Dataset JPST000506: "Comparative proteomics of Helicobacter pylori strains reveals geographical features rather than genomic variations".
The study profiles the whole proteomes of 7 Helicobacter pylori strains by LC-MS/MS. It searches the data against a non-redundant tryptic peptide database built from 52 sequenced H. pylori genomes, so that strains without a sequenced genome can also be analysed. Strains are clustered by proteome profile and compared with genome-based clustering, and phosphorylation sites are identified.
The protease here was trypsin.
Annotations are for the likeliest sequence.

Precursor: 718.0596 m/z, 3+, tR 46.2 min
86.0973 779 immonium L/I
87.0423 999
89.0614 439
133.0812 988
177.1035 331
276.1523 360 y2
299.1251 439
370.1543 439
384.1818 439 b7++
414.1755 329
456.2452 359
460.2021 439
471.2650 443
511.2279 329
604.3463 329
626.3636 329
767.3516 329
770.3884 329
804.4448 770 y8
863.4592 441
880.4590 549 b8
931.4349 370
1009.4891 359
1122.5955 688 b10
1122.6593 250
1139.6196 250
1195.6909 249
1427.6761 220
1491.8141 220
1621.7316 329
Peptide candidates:
1) SVHSNIELLELLSLAGSIEK, 0.90
Mods: none | Error: -10.1 ppm | Backbone bonds with an ion: 5 of 19 | Neutral mass: 2151.157 Da